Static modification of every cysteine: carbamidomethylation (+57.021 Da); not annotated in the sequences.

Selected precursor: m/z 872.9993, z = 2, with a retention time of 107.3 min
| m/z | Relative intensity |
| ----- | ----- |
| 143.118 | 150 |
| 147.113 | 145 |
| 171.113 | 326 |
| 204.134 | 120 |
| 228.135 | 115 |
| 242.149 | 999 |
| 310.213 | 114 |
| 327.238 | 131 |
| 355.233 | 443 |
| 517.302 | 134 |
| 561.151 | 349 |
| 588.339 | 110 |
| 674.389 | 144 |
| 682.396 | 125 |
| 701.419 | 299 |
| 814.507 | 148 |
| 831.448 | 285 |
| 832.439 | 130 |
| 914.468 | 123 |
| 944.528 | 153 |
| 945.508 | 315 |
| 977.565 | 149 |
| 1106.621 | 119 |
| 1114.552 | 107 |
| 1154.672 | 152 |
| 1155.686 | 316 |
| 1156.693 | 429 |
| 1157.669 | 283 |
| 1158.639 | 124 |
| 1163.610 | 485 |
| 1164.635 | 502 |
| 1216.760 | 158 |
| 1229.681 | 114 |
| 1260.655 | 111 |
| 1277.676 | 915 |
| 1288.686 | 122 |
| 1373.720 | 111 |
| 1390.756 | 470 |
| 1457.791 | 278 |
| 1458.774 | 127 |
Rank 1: GLALLNGEYLLAAQ(+0.98)LGK
Estimated probability: 99%
Runners-up: none in contention
Modifications: deamidation on Q14
Chemical formula: C80H133N19O24
Precursor mass error: +4.0 ppm
Intensity explained: 54%
Bond coverage: 12 of 16
Source protein: WD repeat-containing protein 18 (WDR18, Q9BV38)
Taxon: Homo sapiens
Residues the ladder does not order: G1-L2, N6-G7, A13-L15
Assigned peaks: 143.12 a2, 147.11 y1, 171.11 b2, 204.13 y2, 228.14 int LN, 242.15 b3, 327.24 a4, 355.23 b4, 517.30 y5, 588.34 y6, 701.42 y7, 814.51 y8, 914.47 b9-NH3, 977.57 y9, 1106.62 y10, 1157.67 b11, 1260.66 y12-NH3, 1277.68 y12, 1373.72 y13-NH3, 1390.76 y13

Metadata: Origin (species): Homo sapiens. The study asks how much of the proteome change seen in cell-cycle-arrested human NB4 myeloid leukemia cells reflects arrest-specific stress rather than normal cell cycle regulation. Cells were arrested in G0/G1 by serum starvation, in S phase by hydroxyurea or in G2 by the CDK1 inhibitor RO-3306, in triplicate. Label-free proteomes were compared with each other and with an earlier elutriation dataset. Conditions of this sample: strain: NB4; material: cells; medium: RPMI-1640; method: label-free nanoLC-MS/MS, Q Exactive, Top10 HCD. The proteins were cleaved with trypsin. Spectra were acquired by HCD fragmentation.